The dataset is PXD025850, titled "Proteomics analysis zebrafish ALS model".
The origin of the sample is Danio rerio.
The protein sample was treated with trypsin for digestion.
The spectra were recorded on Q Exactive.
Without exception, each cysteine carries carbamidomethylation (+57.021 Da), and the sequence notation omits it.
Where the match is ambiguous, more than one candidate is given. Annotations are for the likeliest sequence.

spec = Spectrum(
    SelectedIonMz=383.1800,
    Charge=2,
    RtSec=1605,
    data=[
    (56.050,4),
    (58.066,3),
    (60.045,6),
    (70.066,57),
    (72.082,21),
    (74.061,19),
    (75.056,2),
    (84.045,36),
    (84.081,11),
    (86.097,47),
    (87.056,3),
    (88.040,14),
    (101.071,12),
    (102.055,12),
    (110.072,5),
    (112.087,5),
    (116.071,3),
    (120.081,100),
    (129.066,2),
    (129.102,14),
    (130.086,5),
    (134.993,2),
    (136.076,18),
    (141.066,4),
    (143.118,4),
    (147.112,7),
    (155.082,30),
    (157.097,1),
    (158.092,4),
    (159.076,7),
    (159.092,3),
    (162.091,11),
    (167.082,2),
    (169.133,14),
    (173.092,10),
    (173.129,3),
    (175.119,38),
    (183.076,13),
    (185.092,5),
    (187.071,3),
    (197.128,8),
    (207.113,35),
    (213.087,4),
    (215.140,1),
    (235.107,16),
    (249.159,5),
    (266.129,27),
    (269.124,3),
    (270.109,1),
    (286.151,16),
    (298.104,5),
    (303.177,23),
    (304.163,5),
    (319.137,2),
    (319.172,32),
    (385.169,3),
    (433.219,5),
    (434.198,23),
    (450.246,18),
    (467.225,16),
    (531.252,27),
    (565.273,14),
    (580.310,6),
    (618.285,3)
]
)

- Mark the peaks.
  60.045 imm(S); 70.066 imm(P); 88.040 imm(D); 112.087 imm(R-NH3); 120.081 imm(F); 157.097 internal-SP-CO; 158.092 y1-NH3; 167.082 internal-SP-H2O; 175.119 y1; 185.092 internal-SP; 207.113 a2; 213.087 internal-PD; 235.107 b2; 266.129 y5^2; 270.109 internal-PDG; 304.163 a3; 319.172 y3; 434.198 y4; 531.252 y5; 618.285 y6

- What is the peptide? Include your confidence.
  1) FSPDGSR, high

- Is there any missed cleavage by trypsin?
  Missed cleavages: none.